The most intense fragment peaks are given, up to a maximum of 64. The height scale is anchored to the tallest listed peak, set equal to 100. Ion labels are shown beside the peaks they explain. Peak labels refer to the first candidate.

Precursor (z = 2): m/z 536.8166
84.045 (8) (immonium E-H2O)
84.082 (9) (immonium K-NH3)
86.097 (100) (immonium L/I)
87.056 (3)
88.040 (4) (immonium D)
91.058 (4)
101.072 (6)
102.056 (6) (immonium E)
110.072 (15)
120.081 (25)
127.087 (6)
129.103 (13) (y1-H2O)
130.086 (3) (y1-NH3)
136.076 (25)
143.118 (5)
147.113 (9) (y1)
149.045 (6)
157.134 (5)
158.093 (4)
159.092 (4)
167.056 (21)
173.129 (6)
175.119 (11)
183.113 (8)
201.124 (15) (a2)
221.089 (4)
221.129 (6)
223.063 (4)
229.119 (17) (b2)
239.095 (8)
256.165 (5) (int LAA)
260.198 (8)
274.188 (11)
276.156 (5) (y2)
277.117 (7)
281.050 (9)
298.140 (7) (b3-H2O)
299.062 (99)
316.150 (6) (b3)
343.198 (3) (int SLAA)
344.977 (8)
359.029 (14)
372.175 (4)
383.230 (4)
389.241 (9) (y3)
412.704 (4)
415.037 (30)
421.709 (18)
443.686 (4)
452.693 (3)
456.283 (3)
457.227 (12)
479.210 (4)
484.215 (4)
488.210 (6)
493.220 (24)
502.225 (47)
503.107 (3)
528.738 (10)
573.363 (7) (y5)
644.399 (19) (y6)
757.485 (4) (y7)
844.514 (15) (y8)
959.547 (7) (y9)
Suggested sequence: LDSLAAIIEK
Certainty: 99%
Other possibilities: none in contention
Modifications: none
Chemical formula: C48H85N11O16
Error: +1.0 ppm
Explained intensity: 35%
Bonds covered: 8 of 9
Order not fixed by the main ion series: A6-I7

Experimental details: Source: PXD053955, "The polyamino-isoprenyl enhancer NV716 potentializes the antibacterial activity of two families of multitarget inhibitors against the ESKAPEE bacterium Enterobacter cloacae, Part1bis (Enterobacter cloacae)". Taxonomy: Enterobacter cloacae. The sample: strain: ATCC 23355; material: cell lysate; extract: streptavidin enrichment of click-labelled proteins. Proteolysis was carried out with trypsin. MS used: Q Exactive Plus. Processing: isotope clusters collapsed and converted to charge 1; other peaks left as measured.